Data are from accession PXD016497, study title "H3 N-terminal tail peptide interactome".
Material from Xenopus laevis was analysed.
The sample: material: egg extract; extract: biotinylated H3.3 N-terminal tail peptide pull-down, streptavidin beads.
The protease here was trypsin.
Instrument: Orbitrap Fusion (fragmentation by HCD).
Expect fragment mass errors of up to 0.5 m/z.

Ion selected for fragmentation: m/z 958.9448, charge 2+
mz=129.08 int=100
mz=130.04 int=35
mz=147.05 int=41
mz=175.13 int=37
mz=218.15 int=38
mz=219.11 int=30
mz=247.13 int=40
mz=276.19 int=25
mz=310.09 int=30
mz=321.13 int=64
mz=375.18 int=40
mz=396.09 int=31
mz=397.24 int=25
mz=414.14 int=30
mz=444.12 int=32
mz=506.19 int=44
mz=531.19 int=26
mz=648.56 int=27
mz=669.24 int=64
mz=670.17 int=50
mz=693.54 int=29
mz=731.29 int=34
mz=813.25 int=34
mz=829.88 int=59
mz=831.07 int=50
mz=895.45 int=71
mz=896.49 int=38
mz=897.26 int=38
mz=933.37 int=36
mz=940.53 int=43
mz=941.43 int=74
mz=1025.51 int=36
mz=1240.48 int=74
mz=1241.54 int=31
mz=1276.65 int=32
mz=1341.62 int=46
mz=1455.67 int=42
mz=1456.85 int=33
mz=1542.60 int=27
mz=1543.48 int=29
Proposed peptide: VFQSNTSQEQVYNACAK
Reliability: secure
Modified residues: none; Chemical formula: C81H125N23O29S; Calculated monoisotopic mass: 1915.8734 Da; Matched intensity: 47%; Organism: Xenopus laevis; Neutral mass: 1915.875 Da; Residues the ladder does not order: V1-F2, S7-Q8, E9-V11, N13-A14
Matched peaks: y_1-H2O+ (129.08); y_1+ (147.05); y_2+ (218.15); b_2+ (247.13); y_3+ (321.13); b_3+ (375.18); b_4-H2O+ (444.12); y_5+ (506.19); y_6+ (669.24); y_9+ (1025.51); y_11+ (1240.48); y_11+ M+1 (1241.54); y_12+ (1341.62); y_13+ (1455.67); y_13+ M+1 (1456.85); y_14+ (1542.60); y_14+ M+1 (1543.48)